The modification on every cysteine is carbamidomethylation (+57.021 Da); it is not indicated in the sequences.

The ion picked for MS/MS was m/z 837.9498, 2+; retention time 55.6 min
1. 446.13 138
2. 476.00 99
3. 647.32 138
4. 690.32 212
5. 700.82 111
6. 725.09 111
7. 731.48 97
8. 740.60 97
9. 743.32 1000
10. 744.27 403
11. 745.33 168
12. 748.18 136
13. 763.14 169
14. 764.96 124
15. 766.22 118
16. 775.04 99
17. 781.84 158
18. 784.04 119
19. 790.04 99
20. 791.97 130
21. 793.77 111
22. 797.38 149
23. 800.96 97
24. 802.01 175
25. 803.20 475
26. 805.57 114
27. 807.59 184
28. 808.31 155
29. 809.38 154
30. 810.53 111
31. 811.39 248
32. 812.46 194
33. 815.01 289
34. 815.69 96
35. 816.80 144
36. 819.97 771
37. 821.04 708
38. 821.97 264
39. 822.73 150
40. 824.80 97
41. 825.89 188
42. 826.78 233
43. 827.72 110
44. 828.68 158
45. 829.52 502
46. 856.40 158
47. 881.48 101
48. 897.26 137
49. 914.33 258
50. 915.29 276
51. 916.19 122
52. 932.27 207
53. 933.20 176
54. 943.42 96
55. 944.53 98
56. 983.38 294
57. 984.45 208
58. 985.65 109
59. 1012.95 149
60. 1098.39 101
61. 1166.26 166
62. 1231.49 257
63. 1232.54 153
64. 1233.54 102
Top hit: GTGEVSSNSLPSLSLVK (high)
Mods: none
Formula: C71H123N19O27
Calculated mass: 1673.8836 Da
Matched intensity: 26%
Annotated peaks: 446.13 y4+, 743.32 y7+, 856.40 y8+, 943.42 y9+, 1231.49 y12+, 932.27 b10+, 914.33 b10-H2O+, 915.29 b10-NH3+, 1098.39 b12-H2O+, 828.68 precursor-H2O++, 744.27 y7+ iso1, 916.19 b10-NH3+ iso1, 1232.54 y12+ iso1

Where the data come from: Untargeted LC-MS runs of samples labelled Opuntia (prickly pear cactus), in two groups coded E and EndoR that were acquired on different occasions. The peptides come from proteins digested with trypsin. Precursors were fragmented using CID. Fragment tolerance: 0.5 m/z.